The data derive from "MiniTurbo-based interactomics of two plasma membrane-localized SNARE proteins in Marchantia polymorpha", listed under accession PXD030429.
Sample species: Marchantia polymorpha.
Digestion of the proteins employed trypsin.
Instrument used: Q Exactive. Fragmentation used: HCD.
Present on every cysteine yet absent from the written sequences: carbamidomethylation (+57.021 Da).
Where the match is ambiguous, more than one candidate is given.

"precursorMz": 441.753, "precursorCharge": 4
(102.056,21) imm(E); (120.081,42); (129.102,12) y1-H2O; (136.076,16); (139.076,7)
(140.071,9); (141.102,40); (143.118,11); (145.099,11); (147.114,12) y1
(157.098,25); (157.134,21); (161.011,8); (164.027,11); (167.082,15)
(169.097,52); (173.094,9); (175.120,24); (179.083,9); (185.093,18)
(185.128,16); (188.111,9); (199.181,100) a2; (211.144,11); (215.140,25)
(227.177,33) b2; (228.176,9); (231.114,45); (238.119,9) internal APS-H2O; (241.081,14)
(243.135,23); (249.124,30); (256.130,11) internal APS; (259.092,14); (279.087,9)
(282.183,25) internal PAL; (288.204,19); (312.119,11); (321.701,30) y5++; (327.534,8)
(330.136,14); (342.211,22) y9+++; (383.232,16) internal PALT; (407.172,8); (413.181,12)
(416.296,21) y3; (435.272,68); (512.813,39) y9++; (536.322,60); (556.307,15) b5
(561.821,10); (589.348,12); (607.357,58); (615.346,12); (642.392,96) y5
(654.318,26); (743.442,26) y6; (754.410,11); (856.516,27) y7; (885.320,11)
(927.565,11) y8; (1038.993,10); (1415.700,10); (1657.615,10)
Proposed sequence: LLEEAPSPALTPELRK
Confidence: 99%
PTMs: none | Molecular formula: C79H134N20O25 | Share of listed intensity explained: 37% | Backbone bonds with an ion: 9 of 15 | Source protein: Biotin carboxylase (AXG93_669s1170, A0A176W9Z8) | Location: 335-350 | Protein's organism: Marchantia polymorpha | Residues the ladder does not order: E3-A5, P6-S7, P12-E13, L14-R15